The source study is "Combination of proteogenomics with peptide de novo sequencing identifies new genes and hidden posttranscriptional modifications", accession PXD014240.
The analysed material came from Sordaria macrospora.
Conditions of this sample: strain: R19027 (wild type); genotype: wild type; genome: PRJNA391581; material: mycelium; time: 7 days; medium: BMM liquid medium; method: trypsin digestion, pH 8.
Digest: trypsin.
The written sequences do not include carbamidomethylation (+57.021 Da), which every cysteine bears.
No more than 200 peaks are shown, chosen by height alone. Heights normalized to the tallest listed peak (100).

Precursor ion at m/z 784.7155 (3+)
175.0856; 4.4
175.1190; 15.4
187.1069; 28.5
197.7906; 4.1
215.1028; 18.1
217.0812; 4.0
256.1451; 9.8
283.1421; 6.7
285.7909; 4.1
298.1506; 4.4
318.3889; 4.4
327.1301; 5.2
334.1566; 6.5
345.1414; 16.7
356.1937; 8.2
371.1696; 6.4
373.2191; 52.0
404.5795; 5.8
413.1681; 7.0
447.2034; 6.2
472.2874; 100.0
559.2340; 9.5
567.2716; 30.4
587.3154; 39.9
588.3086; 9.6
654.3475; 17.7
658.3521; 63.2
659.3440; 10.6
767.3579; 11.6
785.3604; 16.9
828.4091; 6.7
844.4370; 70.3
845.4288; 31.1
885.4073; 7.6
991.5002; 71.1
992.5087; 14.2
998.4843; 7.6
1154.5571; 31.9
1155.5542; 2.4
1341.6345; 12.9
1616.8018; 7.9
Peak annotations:
175.1190  y1
373.2191  y3
472.2874  y4
587.3154  y5
658.3521  y6
844.4370  y7
991.5002  y8
1154.5571  y9
215.1028  b2
559.2340  b5
828.4091  b8
356.1937  y3-NH3
413.1681  b4-H2O
187.1069  a2
217.0812  internal SE
327.1301  internal SEQ-H2O
334.1566  internal FW
345.1414  internal SEQ
371.1696  internal SPW
447.2034  internal PWY
992.5087  y8 isotope
1155.5542  y9 isotope
Best candidate: DVSEQIGVSPWYFWADVPTR (99%)
Calculated mass: 2351.1222 Da
Share of listed intensity explained: 74%
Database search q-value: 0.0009
From protein: Gylcosyl hydrolase 115 C-terminal domain-containing protein (SMACR_06373, A0A8S8ZMS3)
Location: 184-203